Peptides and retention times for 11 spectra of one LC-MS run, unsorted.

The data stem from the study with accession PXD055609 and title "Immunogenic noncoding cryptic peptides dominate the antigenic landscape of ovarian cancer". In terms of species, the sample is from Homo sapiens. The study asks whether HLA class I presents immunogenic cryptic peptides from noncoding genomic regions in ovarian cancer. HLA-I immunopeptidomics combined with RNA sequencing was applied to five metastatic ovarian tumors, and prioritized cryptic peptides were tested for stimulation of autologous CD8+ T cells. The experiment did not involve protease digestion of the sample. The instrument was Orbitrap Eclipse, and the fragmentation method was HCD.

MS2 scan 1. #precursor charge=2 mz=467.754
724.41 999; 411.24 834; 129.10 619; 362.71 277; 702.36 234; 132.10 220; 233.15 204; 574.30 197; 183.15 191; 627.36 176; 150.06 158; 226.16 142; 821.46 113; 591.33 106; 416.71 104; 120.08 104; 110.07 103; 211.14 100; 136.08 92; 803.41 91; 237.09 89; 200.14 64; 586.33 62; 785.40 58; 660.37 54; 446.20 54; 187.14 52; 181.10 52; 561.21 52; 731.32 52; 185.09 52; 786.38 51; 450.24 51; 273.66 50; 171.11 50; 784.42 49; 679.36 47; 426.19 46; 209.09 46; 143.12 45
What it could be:
1) KPAGGYQTI | 99%
Peak identities: 132.10 = y1, 233.15 = y2, 226.16 = b2, 411.24 = b5, 574.30 = b6, 702.36 = b7, 803.41 = b8, 785.40 = b8-H2O, 786.38 = b8-NH3, 446.20 = internal PAGGY, 136.08 = imm. Y
Retention time: 29.3 min

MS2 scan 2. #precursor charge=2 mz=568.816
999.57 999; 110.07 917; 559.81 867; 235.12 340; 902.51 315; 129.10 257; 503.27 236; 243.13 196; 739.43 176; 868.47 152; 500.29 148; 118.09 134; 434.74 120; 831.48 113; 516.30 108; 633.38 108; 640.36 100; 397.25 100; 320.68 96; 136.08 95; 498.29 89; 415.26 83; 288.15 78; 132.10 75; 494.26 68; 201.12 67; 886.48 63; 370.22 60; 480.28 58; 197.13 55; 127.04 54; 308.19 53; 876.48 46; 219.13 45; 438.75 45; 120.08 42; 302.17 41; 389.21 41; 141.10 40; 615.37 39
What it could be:
1) HPAARMLVEL | 99%
Peak identities: 132.10 = y1, 831.48 = y7, 902.51 = y8, 999.57 = y9, 500.29 = y9 2+, 235.12 = b2, 389.21 = b7 2+, 876.48 = b8, 438.75 = b8 2+, 503.27 = b9 2+, 243.13 = y2-H2O, 288.15 = b3-H2O, 494.26 = b9-H2O 2+, 559.81 = precursor-H2O 2+, 640.36 = internal PAARML, 110.07 = imm. H
Retention time: 56.2 min

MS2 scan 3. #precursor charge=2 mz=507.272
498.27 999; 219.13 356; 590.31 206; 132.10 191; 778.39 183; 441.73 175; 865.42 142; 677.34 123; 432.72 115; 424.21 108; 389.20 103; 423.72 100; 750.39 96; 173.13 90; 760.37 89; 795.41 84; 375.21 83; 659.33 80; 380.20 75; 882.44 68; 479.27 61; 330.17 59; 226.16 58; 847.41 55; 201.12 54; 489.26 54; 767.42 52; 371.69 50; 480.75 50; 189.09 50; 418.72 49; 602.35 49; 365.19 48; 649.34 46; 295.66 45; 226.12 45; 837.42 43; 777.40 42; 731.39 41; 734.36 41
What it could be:
1) QPRPQSTSL | 99%
Peak identities: 132.10 = y1, 219.13 = y2, 226.12 = b2, 479.27 = b4, 795.41 = b7, 882.44 = b8, 441.73 = b8 2+, 201.12 = y2-H2O, 389.20 = y4-H2O, 365.19 = b3-NH3, 590.31 = b5-NH3, 295.66 = b5-NH3 2+, 677.34 = b6-NH3, 777.40 = b7-H2O, 778.39 = b7-NH3, 865.42 = b8-NH3, 432.72 = b8-H2O 2+, 767.42 = a7, 498.27 = precursor-H2O 2+, 189.09 = internal ST
Retention time: 26.1 min

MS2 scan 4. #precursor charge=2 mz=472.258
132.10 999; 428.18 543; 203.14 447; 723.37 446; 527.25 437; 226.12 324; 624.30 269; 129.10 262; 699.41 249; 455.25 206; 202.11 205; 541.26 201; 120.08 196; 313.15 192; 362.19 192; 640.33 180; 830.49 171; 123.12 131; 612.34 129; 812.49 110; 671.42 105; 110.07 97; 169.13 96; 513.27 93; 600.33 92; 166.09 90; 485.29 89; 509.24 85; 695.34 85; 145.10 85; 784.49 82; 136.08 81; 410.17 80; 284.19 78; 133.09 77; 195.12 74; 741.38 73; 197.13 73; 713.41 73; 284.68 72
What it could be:
1) VPQSDLTAL | 99%
Peak identities: 132.10 = y1, 203.14 = y2, 197.13 = b2, 527.25 = b5, 640.33 = b6, 741.38 = b7, 509.24 = b5-H2O, 723.37 = b7-H2O, 169.13 = a2, 612.34 = a6, 313.15 = internal PQS, 428.18 = internal PQSD, 541.26 = internal PQSDL
Retention time: 70.7 min

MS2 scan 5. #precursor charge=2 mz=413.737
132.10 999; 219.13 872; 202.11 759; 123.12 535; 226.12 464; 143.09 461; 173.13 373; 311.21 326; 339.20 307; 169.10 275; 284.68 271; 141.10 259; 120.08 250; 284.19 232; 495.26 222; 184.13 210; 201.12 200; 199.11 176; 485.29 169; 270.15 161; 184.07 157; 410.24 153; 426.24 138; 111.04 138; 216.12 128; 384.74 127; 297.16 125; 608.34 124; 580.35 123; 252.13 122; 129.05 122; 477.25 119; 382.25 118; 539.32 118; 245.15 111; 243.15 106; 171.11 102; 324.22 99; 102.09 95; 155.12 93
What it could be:
1) APTPAGLSL | 98%
Peak identities: 132.10 = y1, 219.13 = y2, 169.10 = b2, 270.15 = b3, 495.26 = b6, 608.34 = b7, 201.12 = y2-H2O, 539.32 = y6-H2O, 252.13 = b3-H2O, 477.25 = b6-H2O, 141.10 = a2, 580.35 = a7, 226.12 = internal PAG, 339.20 = internal PAGL, 426.24 = internal PAGLS
Retention time: 75.4 min

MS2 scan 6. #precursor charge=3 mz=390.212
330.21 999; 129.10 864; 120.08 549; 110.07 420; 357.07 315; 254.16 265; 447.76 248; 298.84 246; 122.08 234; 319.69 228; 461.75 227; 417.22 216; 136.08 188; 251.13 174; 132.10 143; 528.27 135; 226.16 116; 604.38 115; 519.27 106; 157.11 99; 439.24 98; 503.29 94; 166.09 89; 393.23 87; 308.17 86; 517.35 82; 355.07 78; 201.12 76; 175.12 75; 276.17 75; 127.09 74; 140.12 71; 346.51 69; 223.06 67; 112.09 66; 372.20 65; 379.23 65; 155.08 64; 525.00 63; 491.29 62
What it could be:
1) RPVERFHDL | 99%
Peak identities: 132.10 = y1, 254.16 = b2, 319.69 = b5 2+, 393.23 = b6 2+, 461.75 = b7 2+, 519.27 = b8 2+, 110.07 = imm. H, 112.09 = imm. R-NH3, 120.08 = imm. F
Retention time: 28.6 min

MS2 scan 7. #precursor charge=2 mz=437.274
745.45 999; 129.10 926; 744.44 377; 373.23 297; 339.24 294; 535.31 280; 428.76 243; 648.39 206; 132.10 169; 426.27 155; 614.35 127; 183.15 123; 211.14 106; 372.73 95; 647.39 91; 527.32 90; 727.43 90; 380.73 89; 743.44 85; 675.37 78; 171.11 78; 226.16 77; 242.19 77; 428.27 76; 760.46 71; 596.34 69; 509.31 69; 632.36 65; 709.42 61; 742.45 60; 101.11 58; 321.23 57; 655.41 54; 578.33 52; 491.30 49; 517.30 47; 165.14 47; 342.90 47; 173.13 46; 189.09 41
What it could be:
1) KPLKSTSL | 99%
Peak identities: 132.10 = y1, 535.31 = y5, 648.39 = y6, 745.45 = y7, 373.23 = y7 2+, 226.16 = b2, 339.24 = b3, 655.41 = b6, 742.45 = b7, 517.30 = y5-H2O, 727.43 = y7-H2O, 321.23 = b3-H2O, 101.11 = a1, 428.27 = precursor-H2O 2+, 428.76 = precursor-NH3 2+, 183.15 = internal PL-CO, 189.09 = internal ST, 211.14 = internal PL, 242.19 = internal LK, 426.27 = internal PLKS, 527.32 = internal PLKST, 614.35 = internal PLKSTS
Retention time: 20.8 min

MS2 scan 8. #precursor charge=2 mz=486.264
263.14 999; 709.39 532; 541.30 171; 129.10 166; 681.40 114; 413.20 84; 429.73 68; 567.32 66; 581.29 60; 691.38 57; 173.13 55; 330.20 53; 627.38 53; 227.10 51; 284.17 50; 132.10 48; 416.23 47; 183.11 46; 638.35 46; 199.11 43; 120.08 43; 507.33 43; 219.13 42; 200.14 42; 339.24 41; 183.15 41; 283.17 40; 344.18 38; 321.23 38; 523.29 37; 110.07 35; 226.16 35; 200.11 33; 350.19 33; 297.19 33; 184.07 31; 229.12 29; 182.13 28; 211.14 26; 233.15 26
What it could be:
1) KPLSDPAPF | 99%
Peak identities: 263.14 = y2, 226.16 = b2, 339.24 = b3, 541.30 = b5, 638.35 = b6, 709.39 = b7, 321.23 = b3-H2O, 523.29 = b5-H2O, 691.38 = b7-H2O, 681.40 = a7, 183.15 = internal PL-CO, 211.14 = internal PL, 413.20 = internal PLSD, 581.29 = internal PLSDPA, 120.08 = imm. F
Retention time: 55.6 min

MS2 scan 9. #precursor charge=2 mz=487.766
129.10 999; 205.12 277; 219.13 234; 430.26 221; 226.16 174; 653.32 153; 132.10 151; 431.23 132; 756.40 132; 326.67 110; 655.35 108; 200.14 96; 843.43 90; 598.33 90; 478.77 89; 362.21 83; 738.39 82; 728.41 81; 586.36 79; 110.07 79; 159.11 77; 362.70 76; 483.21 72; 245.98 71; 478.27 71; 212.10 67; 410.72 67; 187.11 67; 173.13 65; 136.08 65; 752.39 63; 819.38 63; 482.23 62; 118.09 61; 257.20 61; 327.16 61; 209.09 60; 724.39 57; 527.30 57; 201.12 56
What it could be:
1) RPTTAAGTSL | 95%
Peak identities: 132.10 = y1, 219.13 = y2, 527.30 = b5, 598.33 = b6, 655.35 = b7, 756.40 = b8, 843.43 = b9, 201.12 = y2-H2O, 738.39 = b8-H2O, 728.41 = a8, 478.77 = precursor-H2O 2+
Retention time: 27.7 min

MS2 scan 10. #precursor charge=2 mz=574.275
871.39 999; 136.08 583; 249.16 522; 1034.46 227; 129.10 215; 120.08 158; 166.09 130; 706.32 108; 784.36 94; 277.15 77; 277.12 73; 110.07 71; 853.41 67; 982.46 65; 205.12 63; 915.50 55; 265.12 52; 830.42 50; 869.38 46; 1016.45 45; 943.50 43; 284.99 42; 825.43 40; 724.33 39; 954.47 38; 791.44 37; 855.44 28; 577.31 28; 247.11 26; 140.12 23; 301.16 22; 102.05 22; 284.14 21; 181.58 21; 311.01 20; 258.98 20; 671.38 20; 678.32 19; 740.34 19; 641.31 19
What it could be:
1) LYSGRFEEF | 99%
Peak identities: 166.09 = y1, 784.36 = y6, 871.39 = y7, 1034.46 = y8, 277.15 = b2, 577.31 = b5, 982.46 = b8, 277.12 = y2-H2O, 1016.45 = y8-H2O, 249.16 = a2, 954.47 = a8, 301.16 = internal SGR, 102.05 = imm. E, 120.08 = imm. F, 136.08 = imm. Y
Retention time: 65.5 min

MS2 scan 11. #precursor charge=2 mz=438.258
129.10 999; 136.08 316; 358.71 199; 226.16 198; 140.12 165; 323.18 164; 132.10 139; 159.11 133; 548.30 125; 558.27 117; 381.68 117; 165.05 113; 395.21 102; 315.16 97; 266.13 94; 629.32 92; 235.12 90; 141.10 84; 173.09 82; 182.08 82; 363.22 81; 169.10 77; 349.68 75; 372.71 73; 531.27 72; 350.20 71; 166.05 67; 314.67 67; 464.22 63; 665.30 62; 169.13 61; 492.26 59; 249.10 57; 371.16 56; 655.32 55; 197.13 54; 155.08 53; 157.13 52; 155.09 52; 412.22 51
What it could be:
1) KPHQGPVL | 95%
Peak identities: 132.10 = y1, 226.16 = b2, 363.22 = b3, 548.30 = b5, 323.18 = b6 2+, 372.71 = b7 2+, 531.27 = b5-NH3, 314.67 = b6-NH3 2+
Retention time: 21.7 min